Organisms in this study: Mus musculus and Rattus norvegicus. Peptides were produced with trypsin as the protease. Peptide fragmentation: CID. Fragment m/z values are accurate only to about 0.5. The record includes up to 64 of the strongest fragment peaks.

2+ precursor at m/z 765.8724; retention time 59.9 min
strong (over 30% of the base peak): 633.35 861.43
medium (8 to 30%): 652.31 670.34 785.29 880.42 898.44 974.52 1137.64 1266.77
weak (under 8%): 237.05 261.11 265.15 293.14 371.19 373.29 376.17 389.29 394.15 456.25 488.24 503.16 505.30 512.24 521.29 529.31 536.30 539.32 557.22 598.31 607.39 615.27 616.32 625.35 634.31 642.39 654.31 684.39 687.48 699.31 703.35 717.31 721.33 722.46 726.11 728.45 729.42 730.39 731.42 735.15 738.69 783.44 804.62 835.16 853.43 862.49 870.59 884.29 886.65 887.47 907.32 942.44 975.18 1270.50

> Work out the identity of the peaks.
y4 at 536.30; y5 at 633.35; y7 at 861.43; y8 at 974.52; y9 at 1137.64; y10 at 1266.77; b2 at 265.15; b3 at 394.15; b4 at 557.22; b5 at 670.34; b6 at 785.29; b7 at 898.44; y5-H2O at 615.27; y5-NH3 at 616.32; y6-H2O at 728.45; b4-H2O at 539.32; b5-H2O at 652.31; b7-H2O at 880.42; a2 at 237.05; a5 at 642.39; a7 at 870.59; y5 isotope at 634.31; y7 isotope at 862.49

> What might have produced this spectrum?
TYEYIDIPFQNK, 99%

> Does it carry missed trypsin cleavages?
No missed sites.